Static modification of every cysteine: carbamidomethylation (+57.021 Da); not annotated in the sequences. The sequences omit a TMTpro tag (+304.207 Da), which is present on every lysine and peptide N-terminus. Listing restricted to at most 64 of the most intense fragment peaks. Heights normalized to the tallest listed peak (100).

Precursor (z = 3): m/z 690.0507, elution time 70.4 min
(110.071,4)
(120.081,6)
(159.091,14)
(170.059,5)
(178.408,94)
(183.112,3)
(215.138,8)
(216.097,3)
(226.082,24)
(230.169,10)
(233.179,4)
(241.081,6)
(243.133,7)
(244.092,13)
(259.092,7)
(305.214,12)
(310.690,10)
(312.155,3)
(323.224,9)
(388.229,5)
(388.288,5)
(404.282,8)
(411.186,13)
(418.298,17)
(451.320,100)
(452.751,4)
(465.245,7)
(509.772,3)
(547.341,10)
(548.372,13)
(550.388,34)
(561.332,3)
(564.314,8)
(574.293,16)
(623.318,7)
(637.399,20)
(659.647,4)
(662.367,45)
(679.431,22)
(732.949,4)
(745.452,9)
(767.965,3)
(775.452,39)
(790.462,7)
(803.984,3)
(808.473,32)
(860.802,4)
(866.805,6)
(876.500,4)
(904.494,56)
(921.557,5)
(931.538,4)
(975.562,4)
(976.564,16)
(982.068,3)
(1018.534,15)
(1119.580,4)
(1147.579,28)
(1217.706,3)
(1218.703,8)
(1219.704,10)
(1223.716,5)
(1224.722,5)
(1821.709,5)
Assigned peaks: 451.320 y1, 550.388 y2, 679.431 y3, 808.473 y4, 921.557 y5, 418.298 b1, 547.341 b2, 662.367 b3, 775.452 b4, 904.494 b5, 1018.534 b6, 1147.579 b7, 790.462 y4-18, 876.500 a5, 1119.580 a7, 215.138 int(LE-28), 216.097 int(EN-28), 226.082 int(EN-18), 241.081 int(EE-18), 243.133 int(LE), 244.092 int(EN), 259.092 int(EE), 305.214 whole tag
Candidate sequences: {"IEDLENEIEEVK": "very high"}
Monoisotopic mass: 2067.1233 Da; Precursor mass error: +3.4 ppm; Cleavages seen: 11 of 11; From protein: Centromere protein H (CENPH, Q9H3R5); Residues: 82-93; Taxon: Homo sapiens; Neutral mass: 2067.130 Da

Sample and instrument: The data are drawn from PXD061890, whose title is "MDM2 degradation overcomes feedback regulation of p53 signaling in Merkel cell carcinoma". The biological material was derived from Homo sapiens. Proteolysis: trypsin. The instrument in this experiment was Orbitrap Fusion Lumos; ions were fragmented by HCD.